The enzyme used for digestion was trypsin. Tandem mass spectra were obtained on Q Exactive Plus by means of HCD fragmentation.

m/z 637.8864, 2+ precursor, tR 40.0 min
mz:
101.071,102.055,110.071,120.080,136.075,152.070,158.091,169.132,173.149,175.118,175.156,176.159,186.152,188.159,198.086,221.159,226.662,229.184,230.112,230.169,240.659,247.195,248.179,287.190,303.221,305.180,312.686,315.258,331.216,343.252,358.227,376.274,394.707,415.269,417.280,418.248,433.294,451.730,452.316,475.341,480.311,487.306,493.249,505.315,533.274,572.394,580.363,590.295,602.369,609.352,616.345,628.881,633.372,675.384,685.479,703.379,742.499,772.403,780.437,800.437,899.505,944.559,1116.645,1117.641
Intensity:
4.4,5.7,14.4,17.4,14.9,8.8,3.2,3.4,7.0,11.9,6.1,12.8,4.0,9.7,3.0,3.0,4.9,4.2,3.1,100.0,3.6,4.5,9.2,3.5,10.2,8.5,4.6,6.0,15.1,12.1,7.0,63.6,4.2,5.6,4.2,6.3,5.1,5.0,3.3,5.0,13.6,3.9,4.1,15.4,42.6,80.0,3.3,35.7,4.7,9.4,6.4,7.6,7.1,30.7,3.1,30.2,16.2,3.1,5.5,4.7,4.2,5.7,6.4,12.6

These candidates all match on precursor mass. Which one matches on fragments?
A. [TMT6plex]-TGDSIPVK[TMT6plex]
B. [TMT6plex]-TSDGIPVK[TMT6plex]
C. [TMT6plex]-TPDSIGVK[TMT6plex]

Selected: B, [TMT6plex]-TSDGIPVK[TMT6plex]. Match counts for b and y ions: 10 for A, 13 for B and 6 for C.

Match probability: 99%
Fragment matches: 230.169 is intact tag, 303.221 is a1, 331.216 is b1, 376.274 is y1, 418.248 is b2, 475.341 is y2, 533.274 is b3, 572.394 is y3, 590.295 is b4, 628.881 is p-H2O++, 675.384 is a5, 685.479 is y4, 703.379 is b5, 742.499 is y5, 800.437 is b6, 899.505 is b7, 944.559 is y7